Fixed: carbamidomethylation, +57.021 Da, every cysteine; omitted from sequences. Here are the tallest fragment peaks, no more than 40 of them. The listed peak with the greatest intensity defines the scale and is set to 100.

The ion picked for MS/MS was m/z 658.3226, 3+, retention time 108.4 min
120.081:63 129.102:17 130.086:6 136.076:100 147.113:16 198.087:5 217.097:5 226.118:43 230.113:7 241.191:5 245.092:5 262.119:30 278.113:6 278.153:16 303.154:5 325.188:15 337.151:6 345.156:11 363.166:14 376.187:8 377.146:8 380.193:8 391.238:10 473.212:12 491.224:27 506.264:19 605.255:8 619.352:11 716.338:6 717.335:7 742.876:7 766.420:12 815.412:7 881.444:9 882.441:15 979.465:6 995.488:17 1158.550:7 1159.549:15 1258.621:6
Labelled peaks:
147.113: y1
278.153: y2
391.238: y3
506.264: y4
619.352: y5
766.420: y6
881.444: y7
995.488: y8
1158.550: y9
262.119: b2
363.166: b3
491.224: b4
716.338: b6
815.412: b7
129.102: y1-H2O
130.086: y1-NH3
245.092: b2-NH3
345.156: b3-H2O
473.212: b4-H2O
226.118: internal QP
230.113: internal TQ
278.113: internal YN
325.188: internal PQV
376.187: internal DFL
377.146: internal NDF
120.081: immonium F
136.076: immonium Y
Top candidate: FNTQPQVYNDFLDIMK [confident]
Modified residues: none
Chemical formula: C90H133N21O27S
Theoretical neutral mass: 1971.9400 Da
Intensity explained: 83%
Backbone bonds with an ion: 13 of 15
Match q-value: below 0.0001
Protein match: Paired amphipathic helix protein Sin3b (LOC113504319, A0A7E5WQC9)
Protein positions: 156-171
Precursor neutral mass: 1971.946 Da

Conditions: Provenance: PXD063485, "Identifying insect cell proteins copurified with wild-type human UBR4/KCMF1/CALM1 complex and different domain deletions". Sampled organism(s): Trichoplusia ni. Complexes overexpressed in High Five cells, purified by HisTrap and size-exclusion chromatography; in-solution urea denaturation, DTT/IAA, digestion with trypsin, LysC or AspN (semi-specific N-terminal search); Orbitrap Exploris 480. Sample conditions: strain: High Five cells; material: purified recombinant human UBR4/KCMF1/CALM1 complex with copurified insect proteins; extract: HisTrap affinity and size-exclusion purification. Digestion of the proteins employed trypsin. Instrument: Orbitrap Exploris 480; fragmentation: HCD.